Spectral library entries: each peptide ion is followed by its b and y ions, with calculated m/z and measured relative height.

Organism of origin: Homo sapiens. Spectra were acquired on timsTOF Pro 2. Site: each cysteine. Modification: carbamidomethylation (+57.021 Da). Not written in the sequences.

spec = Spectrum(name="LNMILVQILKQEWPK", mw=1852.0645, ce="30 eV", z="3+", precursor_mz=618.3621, peaks=[
    (228.134,603,"b2"),
    (359.175,369,"b3"),
    (585.338,610,"y9 2+"),
    (585.343,582,"b5"),
    (634.872,724,"y10 2+"),
    (687.346,326,"y5"),
    (691.414,1000,"y11 2+"),
    (747.956,766,"y12 2+"),
    (813.476,964,"y13 2+"),
    (853.987,503,"b14 2+"),
    (870.497,681,"y14 2+"),
    (928.525,426,"y7"),
    (1041.609,582,"y8"),
    (1169.668,475,"y9")
])

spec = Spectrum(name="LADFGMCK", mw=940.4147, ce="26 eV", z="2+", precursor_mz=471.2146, peaks=[
    (300.155,584,"b3"),
    (307.143,247,"y2"),
    (438.184,1000,"y3"),
    (495.205,395,"y4"),
    (642.274,968,"y5"),
    (757.301,758,"y6"),
    (828.338,637,"y7")
])

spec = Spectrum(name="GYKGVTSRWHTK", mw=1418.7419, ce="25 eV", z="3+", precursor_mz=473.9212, peaks=[
    (406.208,94,"b4"),
    (458.243,220,"y7 2+"),
    (505.277,240,"b5"),
    (507.778,481,"y8 2+"),
    (536.288,1000,"y9 2+"),
    (586.802,306,"b10 2+"),
    (600.336,212,"y10 2+"),
    (637.325,244,"b11 2+"),
    (681.867,106,"y11 2+"),
    (814.432,257,"y6"),
    (915.480,262,"y7"),
    (1035.537,89,"b9"),
    (1071.569,331,"y9")
])

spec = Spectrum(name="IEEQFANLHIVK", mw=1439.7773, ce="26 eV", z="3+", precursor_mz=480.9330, peaks=[
    (243.134,351,"b2"),
    (359.265,305,"y3"),
    (362.229,721,"y6 2+"),
    (372.177,442,"b3"),
    (471.282,1000,"y8 2+"),
    (496.324,532,"y4"),
    (535.311,65,"y9 2+"),
    (599.833,831,"y10 2+"),
    (609.408,409,"y5"),
    (664.354,818,"y11 2+"),
    (718.341,643,"b6"),
    (723.451,760,"y6"),
    (794.488,636,"y7"),
    (832.384,727,"b7"),
    (941.557,740,"y8"),
    (1069.615,461,"y9"),
    (1082.526,428,"b9"),
    (1198.658,442,"y10")
])

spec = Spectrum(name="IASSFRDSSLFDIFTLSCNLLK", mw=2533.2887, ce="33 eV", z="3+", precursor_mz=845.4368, peaks=[
    (476.230,267,"b9 2+"),
    (487.324,404,"y4"),
    (548.297,642,"y9 2+"),
    (604.839,567,"y10 2+"),
    (606.306,521,"b11 2+"),
    (647.354,142,"y5"),
    (663.820,488,"b12 2+"),
    (720.362,442,"b13 2+"),
    (734.387,1000,"y6"),
    (735.887,442,"y12 2+"),
    (777.389,238,"b7"),
    (793.896,292,"b14 2+"),
    (844.420,550,"b15 2+"),
    (847.471,633,"y7"),
    (879.461,621,"y15 2+"),
    (944.478,517,"b17 2+"),
    (948.518,479,"y8"),
    (951.453,383,"b9"),
    (1064.537,279,"b10"),
    (1095.587,217,"y9"),
    (1138.057,538,"b20 2+"),
    (1175.591,608,"y20 2+"),
    (1194.599,354,"b21 2+"),
    (1208.671,329,"y10"),
    (1323.698,171,"y11"),
    (1326.632,233,"b12"),
    (1439.717,242,"b13"),
    (1470.766,342,"y12")
])

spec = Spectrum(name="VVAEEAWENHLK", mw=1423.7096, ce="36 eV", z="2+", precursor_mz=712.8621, peaks=[
    (199.144,605,"b2"),
    (270.181,1000,"b3"),
    (397.256,809,"y3"),
    (399.224,694,"b4"),
    (511.299,465,"y4"),
    (528.266,357,"b5"),
    (599.304,713,"b6"),
    (640.341,484,"y5"),
    (785.383,580,"b7"),
    (826.421,822,"y6"),
    (897.458,471,"y7"),
    (914.425,408,"b8"),
    (1026.500,644,"y8"),
    (1028.468,490,"b9"),
    (1155.543,663,"y9"),
    (1165.527,350,"b10"),
    (1226.580,720,"y10"),
    (1278.611,471,"b11"),
    (1325.648,121,"y11")
])

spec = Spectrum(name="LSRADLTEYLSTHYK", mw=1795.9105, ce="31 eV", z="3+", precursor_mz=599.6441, peaks=[
    (272.148,419,"b5 2+"),
    (310.176,365,"y2"),
    (374.703,461,"y6 2+"),
    (379.214,557,"b7 2+"),
    (443.735,380,"b8 2+"),
    (447.235,512,"y3"),
    (456.235,268,"y7 2+"),
    (520.756,922,"y8 2+"),
    (525.267,202,"b9 2+"),
    (543.289,509,"b5"),
    (548.283,343,"y4"),
    (571.280,268,"y9 2+"),
    (625.325,370,"b11 2+"),
    (635.315,699,"y5"),
    (656.373,274,"b6"),
    (685.335,211,"y11 2+"),
    (744.378,355,"b13 2+"),
    (748.399,744,"y6"),
    (757.420,527,"b7"),
    (842.420,557,"y14 2+"),
    (886.463,1000,"b8"),
    (911.462,545,"y7"),
    (1040.505,196,"y8"),
    (1049.526,271,"b9"),
    (1141.552,160,"y9"),
    (1162.610,133,"b10")
])

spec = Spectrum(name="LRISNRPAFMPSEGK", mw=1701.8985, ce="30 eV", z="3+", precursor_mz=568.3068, peaks=[
    (333.177,364,"y3"),
    (370.730,809,"b6 2+"),
    (383.277,263,"b3"),
    (419.256,517,"b7 2+"),
    (454.775,290,"b8 2+"),
    (517.262,236,"y5"),
    (528.309,370,"b9 2+"),
    (584.351,290,"b5"),
    (593.829,448,"b10 2+"),
    (642.356,292,"b11 2+"),
    (648.302,75,"y6"),
    (660.822,257,"y12 2+"),
    (685.872,1000,"b12 2+"),
    (717.364,636,"y13 2+"),
    (750.393,818,"b13 2+"),
    (778.904,692,"b14 2+"),
    (795.371,113,"y7"),
    (795.414,376,"y14 2+"),
    (837.505,230,"b7"),
    (866.408,242,"y8"),
    (963.460,325,"y9")
])

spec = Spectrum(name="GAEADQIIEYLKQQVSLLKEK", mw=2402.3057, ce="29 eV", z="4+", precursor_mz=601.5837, peaks=[
    (258.108,146,"b3"),
    (329.146,183,"b4"),
    (359.229,240,"y6 2+"),
    (404.250,87,"y3"),
    (444.173,128,"b5"),
    (472.792,215,"y8 2+"),
    (517.334,175,"y4"),
    (536.822,146,"y9 2+"),
    (572.231,240,"b6"),
    (600.869,367,"y10 2+"),
    (630.419,341,"y5"),
    (657.411,209,"y11 2+"),
    (666.346,133,"b12 2+"),
    (685.315,354,"b7"),
    (717.451,798,"y6"),
    (730.375,152,"b13 2+"),
    (738.943,647,"y12 2+"),
    (803.464,445,"y13 2+"),
    (816.519,296,"y7"),
    (860.006,1000,"y14 2+"),
    (916.548,131,"y15 2+"),
    (927.442,151,"b9"),
    (944.578,78,"y8"),
    (980.578,138,"y16 2+"),
    (1038.091,160,"y17 2+"),
    (1072.636,217,"y9"),
    (1073.609,142,"y18 2+"),
    (1200.731,115,"y10"),
    (1459.743,136,"b13")
])

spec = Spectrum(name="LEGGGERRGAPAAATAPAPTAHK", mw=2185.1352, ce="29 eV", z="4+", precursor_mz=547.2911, peaks=[
    (312.677,475,"y6 2+"),
    (355.209,299,"y3"),
    (361.203,1000,"y7 2+"),
    (396.722,306,"y8 2+"),
    (456.257,338,"y4"),
    (492.254,468,"b10 2+"),
    (518.283,741,"y11 2+"),
    (553.309,889,"y5"),
    (576.299,583,"b12 2+"),
    (611.818,482,"b13 2+"),
    (624.346,284,"y6"),
    (647.337,583,"b14 2+"),
    (697.860,479,"b15 2+"),
    (699.342,227,"b7"),
    (721.399,917,"y7"),
    (733.379,842,"b16 2+"),
    (781.905,212,"b17 2+"),
    (792.436,363,"y8"),
    (817.424,730,"b18 2+"),
    (893.484,281,"y9"),
    (983.502,223,"b10")
])